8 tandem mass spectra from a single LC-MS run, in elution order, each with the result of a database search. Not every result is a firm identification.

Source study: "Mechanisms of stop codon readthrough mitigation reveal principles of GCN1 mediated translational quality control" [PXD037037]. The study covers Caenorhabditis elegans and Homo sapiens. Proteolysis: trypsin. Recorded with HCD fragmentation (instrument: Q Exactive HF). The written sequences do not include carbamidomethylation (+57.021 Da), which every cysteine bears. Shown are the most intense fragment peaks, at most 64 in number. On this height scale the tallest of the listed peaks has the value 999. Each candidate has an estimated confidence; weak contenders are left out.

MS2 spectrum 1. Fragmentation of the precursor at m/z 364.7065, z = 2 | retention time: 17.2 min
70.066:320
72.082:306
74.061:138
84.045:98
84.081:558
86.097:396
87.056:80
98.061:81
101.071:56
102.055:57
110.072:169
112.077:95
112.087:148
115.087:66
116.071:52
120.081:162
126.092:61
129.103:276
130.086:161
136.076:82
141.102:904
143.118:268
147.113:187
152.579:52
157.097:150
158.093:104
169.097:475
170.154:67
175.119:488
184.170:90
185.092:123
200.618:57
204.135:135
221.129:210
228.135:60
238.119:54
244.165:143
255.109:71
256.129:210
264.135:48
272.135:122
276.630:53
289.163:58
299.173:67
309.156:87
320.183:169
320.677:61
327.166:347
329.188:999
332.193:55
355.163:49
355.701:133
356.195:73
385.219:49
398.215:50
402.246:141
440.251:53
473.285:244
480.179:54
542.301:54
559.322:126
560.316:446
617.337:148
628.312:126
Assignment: PGTAINR
Estimated confidence: speculative
Explained peaks: 175.119 (y1+) | 289.163 (y2+) | 402.246 (y3+) | 473.285 (y4+) | 256.129 (b3+) | 327.166 (b4+) | 440.251 (b5+) | 158.093 (y1-NH3+) | 272.135 (y2-NH3+) | 385.219 (y3-NH3+) | 238.119 (b3-H2O+) | 309.156 (b4-H2O+) | 228.135 (a3+) | 299.173 (a4+) | 355.701 (prec-H2O++) | 356.195 (prec-NH3++) | 70.066 (imm(P)) | 74.061 (imm(T)) | 86.097 (imm(L/I)) | 87.056 (imm(N)) | 112.087 (imm(R-NH3))

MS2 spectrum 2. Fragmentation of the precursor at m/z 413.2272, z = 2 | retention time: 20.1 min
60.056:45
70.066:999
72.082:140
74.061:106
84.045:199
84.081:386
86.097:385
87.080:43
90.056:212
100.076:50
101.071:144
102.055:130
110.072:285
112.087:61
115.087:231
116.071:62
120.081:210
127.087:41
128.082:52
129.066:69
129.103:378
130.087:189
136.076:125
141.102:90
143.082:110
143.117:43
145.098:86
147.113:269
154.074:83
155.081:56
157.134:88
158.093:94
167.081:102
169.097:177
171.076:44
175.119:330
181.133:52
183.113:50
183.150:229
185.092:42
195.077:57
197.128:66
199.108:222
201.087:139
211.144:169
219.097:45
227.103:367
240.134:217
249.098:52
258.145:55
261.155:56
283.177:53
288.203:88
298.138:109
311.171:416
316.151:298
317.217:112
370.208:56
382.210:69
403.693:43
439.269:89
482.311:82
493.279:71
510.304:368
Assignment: KAPAAAPEA
Estimated confidence: fair
Explained peaks: 90.056 (y1+) | 219.097 (y2+) | 316.151 (y3+) | 439.269 (b5+) | 510.304 (b6+) | 201.087 (y2-H2O+) | 298.138 (y3-H2O+) | 183.113 (b2-NH3+) | 493.279 (b6-NH3+) | 482.311 (a6+) | 240.134 (internal APA) | 311.171 (internal APAA) | 70.066 (imm(P)) | 84.045 (imm(E-H2O)) | 84.081 (imm(K-NH3)) | 102.055 (imm(E))

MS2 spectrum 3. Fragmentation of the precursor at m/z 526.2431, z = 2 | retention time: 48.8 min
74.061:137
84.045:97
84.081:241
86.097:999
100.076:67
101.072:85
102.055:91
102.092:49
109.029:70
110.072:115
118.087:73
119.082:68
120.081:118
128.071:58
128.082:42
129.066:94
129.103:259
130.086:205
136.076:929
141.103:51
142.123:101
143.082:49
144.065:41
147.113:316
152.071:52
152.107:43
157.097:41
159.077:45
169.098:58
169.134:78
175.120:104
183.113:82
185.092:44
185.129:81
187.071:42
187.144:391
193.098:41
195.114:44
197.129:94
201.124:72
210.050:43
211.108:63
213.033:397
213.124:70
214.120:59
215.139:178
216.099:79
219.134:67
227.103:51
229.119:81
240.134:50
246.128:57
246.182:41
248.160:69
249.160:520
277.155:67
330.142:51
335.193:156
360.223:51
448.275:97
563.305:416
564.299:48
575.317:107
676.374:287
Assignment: none found

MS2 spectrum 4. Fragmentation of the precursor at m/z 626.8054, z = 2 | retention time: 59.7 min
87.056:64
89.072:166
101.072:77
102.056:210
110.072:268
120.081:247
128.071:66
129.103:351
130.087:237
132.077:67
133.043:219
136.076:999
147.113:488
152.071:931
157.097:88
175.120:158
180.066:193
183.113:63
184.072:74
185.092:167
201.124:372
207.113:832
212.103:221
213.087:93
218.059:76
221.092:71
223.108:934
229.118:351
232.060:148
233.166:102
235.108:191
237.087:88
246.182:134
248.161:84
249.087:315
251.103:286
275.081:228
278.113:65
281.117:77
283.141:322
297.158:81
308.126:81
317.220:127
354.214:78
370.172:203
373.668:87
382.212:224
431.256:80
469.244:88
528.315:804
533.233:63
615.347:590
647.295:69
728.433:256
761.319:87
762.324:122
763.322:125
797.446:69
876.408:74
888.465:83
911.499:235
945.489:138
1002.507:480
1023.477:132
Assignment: no peptide assigned

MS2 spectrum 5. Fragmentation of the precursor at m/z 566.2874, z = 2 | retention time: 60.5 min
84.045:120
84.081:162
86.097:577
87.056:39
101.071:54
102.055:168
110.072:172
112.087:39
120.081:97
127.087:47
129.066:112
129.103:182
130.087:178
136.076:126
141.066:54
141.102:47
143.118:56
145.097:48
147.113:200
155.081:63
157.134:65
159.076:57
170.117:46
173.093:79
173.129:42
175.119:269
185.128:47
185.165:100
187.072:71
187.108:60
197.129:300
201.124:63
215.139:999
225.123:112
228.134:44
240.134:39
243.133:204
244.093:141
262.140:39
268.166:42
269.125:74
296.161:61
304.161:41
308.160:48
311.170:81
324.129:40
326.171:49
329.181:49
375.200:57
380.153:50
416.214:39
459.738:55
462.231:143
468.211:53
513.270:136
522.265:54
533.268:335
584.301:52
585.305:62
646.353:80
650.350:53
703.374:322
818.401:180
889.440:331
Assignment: unidentified

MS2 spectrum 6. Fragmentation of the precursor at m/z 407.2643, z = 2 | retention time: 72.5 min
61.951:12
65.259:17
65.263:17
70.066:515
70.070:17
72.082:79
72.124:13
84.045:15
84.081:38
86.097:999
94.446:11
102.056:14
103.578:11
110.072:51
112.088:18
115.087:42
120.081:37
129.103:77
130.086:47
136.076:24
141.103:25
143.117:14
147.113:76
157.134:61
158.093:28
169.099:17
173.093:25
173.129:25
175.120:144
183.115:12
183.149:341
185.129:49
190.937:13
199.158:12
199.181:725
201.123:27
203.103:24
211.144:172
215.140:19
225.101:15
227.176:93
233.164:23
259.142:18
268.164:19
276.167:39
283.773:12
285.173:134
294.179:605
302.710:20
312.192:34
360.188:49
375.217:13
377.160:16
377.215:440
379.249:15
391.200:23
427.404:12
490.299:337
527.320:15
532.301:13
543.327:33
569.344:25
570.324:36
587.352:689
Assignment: LIPLTTR
Estimated confidence: fair
Explained peaks: 175.120 (y1+) | 276.167 (y2+) | 377.215 (y3+) | 490.299 (y4+) | 587.352 (y5+) | 294.179 (y5++) | 227.176 (b2+) | 158.093 (y1-NH3+) | 259.142 (y2-NH3+) | 360.188 (y3-NH3+) | 569.344 (y5-H2O+) | 570.324 (y5-NH3+) | 285.173 (y5-H2O++) | 199.181 (a2+) | 183.149 (internal IP-CO) | 203.103 (internal TT) | 211.144 (internal IP) | 215.140 (internal LT) | 312.192 (internal PLT) | 70.066 (imm(P)) | 86.097 (imm(L/I)) | 112.088 (imm(R-NH3))

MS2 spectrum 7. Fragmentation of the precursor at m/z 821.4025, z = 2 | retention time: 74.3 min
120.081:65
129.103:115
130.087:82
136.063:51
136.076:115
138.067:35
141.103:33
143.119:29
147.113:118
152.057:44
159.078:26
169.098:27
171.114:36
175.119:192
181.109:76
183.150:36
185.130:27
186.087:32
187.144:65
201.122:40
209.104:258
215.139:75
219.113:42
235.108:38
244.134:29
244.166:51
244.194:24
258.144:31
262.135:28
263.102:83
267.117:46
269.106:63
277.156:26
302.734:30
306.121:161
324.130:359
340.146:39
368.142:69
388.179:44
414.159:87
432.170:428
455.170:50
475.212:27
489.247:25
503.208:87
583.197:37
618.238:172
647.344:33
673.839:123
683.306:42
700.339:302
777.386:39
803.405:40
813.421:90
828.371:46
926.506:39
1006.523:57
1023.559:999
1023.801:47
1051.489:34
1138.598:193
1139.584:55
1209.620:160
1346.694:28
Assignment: none found

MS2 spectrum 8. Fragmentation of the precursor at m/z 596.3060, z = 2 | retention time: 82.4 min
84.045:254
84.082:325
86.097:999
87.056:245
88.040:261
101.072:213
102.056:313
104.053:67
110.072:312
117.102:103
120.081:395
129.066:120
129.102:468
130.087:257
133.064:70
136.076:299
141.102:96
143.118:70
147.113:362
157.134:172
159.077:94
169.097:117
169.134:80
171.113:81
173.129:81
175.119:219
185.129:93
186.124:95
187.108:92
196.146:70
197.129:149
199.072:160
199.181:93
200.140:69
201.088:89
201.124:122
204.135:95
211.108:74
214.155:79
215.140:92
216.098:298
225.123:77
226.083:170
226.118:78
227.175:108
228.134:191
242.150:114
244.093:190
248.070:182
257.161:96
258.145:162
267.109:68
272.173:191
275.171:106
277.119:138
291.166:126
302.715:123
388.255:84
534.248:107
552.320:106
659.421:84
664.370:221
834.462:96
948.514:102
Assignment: NENGIFEIQK
Estimated confidence: good
Explained peaks: 147.113 (y1+) | 275.171 (y2+) | 388.255 (y3+) | 664.370 (y5+) | 834.462 (y7+) | 948.514 (y8+) | 244.093 (b2+) | 129.102 (y1-H2O+) | 130.087 (y1-NH3+) | 257.161 (y2-H2O+) | 258.145 (y2-NH3+) | 226.083 (b2-H2O+) | 87.056 (a1+) | 216.098 (a2+) | 84.045 (imm(E-H2O)) | 84.082 (imm(K-NH3)) | 86.097 (imm(L/I)) | 101.072 (imm(Q)) | 102.056 (imm(E)) | 120.081 (imm(F))